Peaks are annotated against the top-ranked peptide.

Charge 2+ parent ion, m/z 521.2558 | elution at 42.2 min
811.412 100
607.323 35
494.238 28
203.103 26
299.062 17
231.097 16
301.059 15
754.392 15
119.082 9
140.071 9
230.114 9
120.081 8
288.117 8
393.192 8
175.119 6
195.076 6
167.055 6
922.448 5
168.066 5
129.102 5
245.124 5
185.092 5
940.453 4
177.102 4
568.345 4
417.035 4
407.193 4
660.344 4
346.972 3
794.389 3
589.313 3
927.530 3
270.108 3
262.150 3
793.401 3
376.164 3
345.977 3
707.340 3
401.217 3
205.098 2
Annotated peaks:
175.119 → y1 +R
262.150 → y2 +S
393.192 → y3 +M
494.238 → y4 +T
607.323 → y5 +L
754.392 → y6 +F
811.412 → y7 +G
940.453 → y8 +Q[Deamidated]
231.097 → b2 +TQ[Deamidated]
288.117 → b3 +G
245.124 → y2-17
376.164 → y3-17
589.313 → y5-18
793.401 → y7-18
794.389 → y7-17
922.448 → y8-18
270.108 → b3-18
203.103 → a2
177.102 → internal-GF-28
205.098 → internal-GF
120.081 → imm. F
Rank 1: TQ[Deamidated]GFLTMSR 99%
PTMs: deamidation on Q2
Molecular formula: C44H72N12O15S
Calculated mass: 1040.4961 Da
Measured neutral mass: 1040.497 Da

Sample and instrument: The sample was sourced from Homo sapiens. Enzymatic digestion was performed using trypsin. The peptide ions were fragmented by HCD.